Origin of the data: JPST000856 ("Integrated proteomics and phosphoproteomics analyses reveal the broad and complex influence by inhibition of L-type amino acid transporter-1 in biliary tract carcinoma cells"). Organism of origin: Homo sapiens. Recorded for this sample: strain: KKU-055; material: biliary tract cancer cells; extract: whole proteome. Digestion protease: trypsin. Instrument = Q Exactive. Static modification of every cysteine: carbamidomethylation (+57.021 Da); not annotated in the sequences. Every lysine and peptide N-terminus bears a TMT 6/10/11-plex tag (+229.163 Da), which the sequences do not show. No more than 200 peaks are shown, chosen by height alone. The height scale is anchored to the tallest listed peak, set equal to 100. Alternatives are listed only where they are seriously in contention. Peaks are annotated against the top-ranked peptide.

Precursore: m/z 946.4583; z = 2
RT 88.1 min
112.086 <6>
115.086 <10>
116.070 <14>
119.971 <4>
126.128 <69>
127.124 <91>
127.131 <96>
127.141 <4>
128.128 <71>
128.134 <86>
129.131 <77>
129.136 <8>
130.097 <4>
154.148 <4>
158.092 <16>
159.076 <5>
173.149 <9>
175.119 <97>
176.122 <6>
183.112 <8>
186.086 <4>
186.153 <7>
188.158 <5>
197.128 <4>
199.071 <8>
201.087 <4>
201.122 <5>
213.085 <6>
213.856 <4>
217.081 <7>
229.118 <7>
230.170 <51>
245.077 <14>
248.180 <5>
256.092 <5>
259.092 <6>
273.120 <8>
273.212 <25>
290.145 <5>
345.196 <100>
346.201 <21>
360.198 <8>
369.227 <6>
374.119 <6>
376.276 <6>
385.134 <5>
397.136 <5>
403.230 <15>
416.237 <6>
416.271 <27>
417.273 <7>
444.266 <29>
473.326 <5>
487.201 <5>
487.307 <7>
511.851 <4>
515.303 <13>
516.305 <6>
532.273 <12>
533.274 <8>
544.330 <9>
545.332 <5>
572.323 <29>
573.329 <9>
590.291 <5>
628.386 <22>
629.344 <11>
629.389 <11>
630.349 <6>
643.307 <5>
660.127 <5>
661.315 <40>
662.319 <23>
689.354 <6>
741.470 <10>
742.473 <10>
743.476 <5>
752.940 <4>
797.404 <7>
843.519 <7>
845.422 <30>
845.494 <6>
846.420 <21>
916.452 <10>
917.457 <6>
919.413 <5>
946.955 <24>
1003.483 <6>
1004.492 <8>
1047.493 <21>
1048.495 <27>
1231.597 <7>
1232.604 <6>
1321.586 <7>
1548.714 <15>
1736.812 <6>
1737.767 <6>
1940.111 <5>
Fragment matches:
345.196,b1
175.119,y1
127.131,reporter ion
127.124,reporter ion
128.134,reporter ion
129.131,reporter ion
128.128,reporter ion
126.128,reporter ion
230.170,tag ion
661.315,y5
845.422,b6
572.323,b3
444.266,b2
1048.495,y9 13C
416.271,a2
662.319,y5 13C
346.201,b1 13C
1047.493,y9
846.420,b6 13C
158.092,y1-NH3
403.230,y3
245.077,int(DE)
532.273,y4
629.344,b4
916.452,b7
544.330,a3
573.329,b3 13C
129.136,reporter ion
533.274,y4 13C
1004.492,b8 13C
199.071,int(TD-H2O)
273.120,y2-NH3
183.112,int(SL-H2O)
1231.597,b10
229.118,int(LD)
417.273,a2 13C
217.081,int(TD)
112.086,immonium R-NH3
917.457,b7 13C
630.349,b4 13C
1003.483,b8
176.122,y1 13C
259.092,int(EE)
374.119,int(DEE)
1232.604,b10 13C
487.201,int(LDEE)
201.122,int(SL)
643.307,y5-H2O
290.145,y2
545.332,a3 13C
159.076,int(GT)
186.086,int(QG)
Peptide: DVQGTDASLDEELDR
Assignment confidence: 0.99
Runners-up: none
PTMs: only the fixed ones; Chemical formula: C74[13C]4H127N20[15N]O33; Calculated mass: 1890.9010 Da; Share of listed intensity explained: 78%; Bonds covered: 12 of 14; Organism: Homo sapiens; Order taken from the database: T5-D6, L9-D10